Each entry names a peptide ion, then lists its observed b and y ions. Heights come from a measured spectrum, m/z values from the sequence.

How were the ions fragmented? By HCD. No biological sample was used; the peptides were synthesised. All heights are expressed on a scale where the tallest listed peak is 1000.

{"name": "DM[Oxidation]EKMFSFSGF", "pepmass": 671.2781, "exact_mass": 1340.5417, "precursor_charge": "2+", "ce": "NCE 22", "peaks": {"166.086": [1000, "y1"],"223.108": [696, "y2"],"263.070": [142, "b2"],"310.140": [665, "y3"],"392.112": [88, "b3"],"457.208": [159, "y4"],"516.712": [55, "b8++"],"544.240": [254, "y5"],"560.228": [360, "b9++"],"588.739": [141, "b10++"],"651.248": [152, "b5"],"691.309": [76, "y6"],"798.316": [414, "b6"],"885.348": [264, "b7"],"950.444": [87, "y8"],"1032.417": [473, "b8"],"1119.448": [362, "b9"]}}

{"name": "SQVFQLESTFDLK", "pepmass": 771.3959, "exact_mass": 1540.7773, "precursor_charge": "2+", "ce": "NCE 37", "peaks": {"147.113": [66, "y1"],"216.098": [1000, "b2"],"260.197": [146, "y2"],"315.166": [214, "b3"],"375.224": [94, "y3"],"462.235": [16, "b4"],"522.292": [90, "y4"],"623.340": [71, "y5"],"703.377": [5, "b6"],"710.372": [128, "y6"],"839.415": [108, "y7"],"952.499": [124, "y8"],"1080.557": [46, "y9"],"1227.626": [90, "y10"],"1326.694": [33, "y11"]}}

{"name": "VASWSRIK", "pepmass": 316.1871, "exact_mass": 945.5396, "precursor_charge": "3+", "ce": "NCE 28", "peaks": {"147.113": [78, "y1"],"171.113": [67, "b2"],"252.169": [10, "y4++"],"260.197": [28, "y2"],"345.208": [224, "y5++"],"388.724": [372, "y6++"],"416.298": [64, "y3"],"424.243": [150, "y7++"],"503.330": [1000, "y4"],"689.409": [457, "y5"],"776.441": [156, "y6"]}}

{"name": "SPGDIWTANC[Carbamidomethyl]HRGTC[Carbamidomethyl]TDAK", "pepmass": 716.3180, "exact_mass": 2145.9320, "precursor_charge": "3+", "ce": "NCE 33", "peaks": {"147.113": [224, "y1"],"185.092": [216, "b2"],"218.150": [402, "y2"],"242.114": [125, "b3"],"333.177": [47, "y3"],"357.140": [448, "b4"],"470.225": [137, "b5"],"603.261": [48, "y10++"],"660.283": [45, "y11++"],"695.801": [259, "y12++"],"746.325": [651, "y13++"],"752.324": [47, "y7"],"839.365": [1000, "y14++"],"895.907": [347, "y15++"],"953.420": [182, "y16++"],"981.931": [534, "y17++"]}}

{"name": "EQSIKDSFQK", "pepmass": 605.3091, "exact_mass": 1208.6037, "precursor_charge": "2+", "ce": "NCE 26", "peaks": {"147.113": [1000, "y1"],"258.108": [536, "b2"],"275.171": [244, "y2"],"345.140": [259, "b3"],"476.759": [392, "y8++"],"509.272": [408, "y4"],"532.256": [261, "b9++"],"540.788": [464, "y9++"],"624.299": [449, "y5"],"701.346": [488, "b6"],"752.394": [657, "y6"],"952.510": [675, "y8"]}}